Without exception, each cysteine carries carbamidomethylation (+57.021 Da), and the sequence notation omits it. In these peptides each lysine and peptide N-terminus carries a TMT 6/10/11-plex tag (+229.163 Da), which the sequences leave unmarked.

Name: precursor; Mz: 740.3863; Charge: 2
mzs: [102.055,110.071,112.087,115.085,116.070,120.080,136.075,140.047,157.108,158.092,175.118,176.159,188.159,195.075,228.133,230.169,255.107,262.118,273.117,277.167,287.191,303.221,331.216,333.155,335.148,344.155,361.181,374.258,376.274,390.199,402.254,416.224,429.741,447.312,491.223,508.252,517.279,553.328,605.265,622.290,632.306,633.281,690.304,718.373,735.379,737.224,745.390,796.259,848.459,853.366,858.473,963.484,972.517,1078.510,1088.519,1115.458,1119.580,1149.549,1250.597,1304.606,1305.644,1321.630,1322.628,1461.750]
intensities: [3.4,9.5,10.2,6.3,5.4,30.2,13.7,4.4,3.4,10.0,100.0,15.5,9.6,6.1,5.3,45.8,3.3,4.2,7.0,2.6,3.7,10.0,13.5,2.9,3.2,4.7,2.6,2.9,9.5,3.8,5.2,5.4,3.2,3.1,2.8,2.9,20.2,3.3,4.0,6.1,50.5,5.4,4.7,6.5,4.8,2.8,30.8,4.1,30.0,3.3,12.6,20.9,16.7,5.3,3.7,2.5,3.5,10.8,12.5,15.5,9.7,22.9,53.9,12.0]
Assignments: 175.118 y1, 632.306 b4, 230.169 whole tag, 745.390 b5, 120.080 F immonium, 848.459 y7, 963.484 y8, 517.279 b3, 972.517 b7, 331.216 b1, 858.473 b6, 1149.549 y10, 112.087 R-NH3 immonium, 158.092 y1-NH3, 303.221 a1, 1305.644 b10, 273.117 y2-NH3, 622.290 y5, 416.224 y7-NH3++, 1078.510 y9, 228.133 internal IN, 402.254 b2, 735.379 y6, 344.155 y3-NH3, 262.118 internal NF, 605.265 y5-NH3, 1119.580 b8, 157.108 y1-H2O, 508.252 y4, 333.155 internal NFA, 374.258 a2, 491.223 y4-NH3, 361.181 y3
Putative peptide: TADDIINFADR [0.99]
Mass error: +0.8 ppm
Matched intensity: 66%
Bonds covered: 9 of 10
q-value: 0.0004
Species: Nematostella vectensis
Order taken from the database: A9-D10

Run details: Sample from Nematostella vectensis. The sample: material: decellularized mesoglea (extracellular matrix). Protease for the digest: trypsin. The measurements were made on Q Exactive.